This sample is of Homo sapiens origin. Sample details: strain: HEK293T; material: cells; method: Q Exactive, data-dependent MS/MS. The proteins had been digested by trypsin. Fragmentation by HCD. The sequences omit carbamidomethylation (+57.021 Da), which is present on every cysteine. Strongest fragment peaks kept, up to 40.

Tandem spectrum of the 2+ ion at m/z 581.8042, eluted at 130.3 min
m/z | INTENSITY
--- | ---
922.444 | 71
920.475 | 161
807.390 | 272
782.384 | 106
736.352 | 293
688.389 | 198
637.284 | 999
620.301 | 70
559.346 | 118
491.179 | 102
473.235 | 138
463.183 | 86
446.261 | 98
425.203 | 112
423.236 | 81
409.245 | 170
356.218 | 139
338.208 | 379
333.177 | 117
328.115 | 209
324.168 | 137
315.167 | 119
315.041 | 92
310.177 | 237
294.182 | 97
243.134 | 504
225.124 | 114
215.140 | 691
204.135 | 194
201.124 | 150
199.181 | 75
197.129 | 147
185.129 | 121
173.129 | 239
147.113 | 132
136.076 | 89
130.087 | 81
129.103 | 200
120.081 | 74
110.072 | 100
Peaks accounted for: [(147.113, "y1 +K"), (310.177, "y2 +Y"), (425.203, "y3 +N(deam)"), (637.284, "y5 +PD"), (736.352, "y6 +V"), (807.390, "y7 +A"), (920.475, "y8 +L"), (243.134, "b2 +EL"), (356.218, "b3 +L"), (129.103, "y1-H2O"), (130.087, "y1-NH3"), (225.124, "b2-H2O"), (338.208, "b3-H2O"), (409.245, "b4-H2O"), (215.140, "a2"), (185.129, "int(LA)"), (197.129, "int(VP)"), (328.115, "int(PDN(deam))"), (491.179, "int(PDN(deam)Y)"), (136.076, "imm. Y")]
Sequence: ELLAVPDN(deam)YK (confident, 99%)
PTMs: deamidation on N8
Formula: C53H83N11O18
Monoisotopic mass: 1161.5918 Da
Backbone bonds with an ion: 7 of 9
Protein: Phosphoserine aminotransferase (PSAT1, Q9Y617)
Residues: 62-71
Species: Homo sapiens
Neutral mass: 1161.594 Da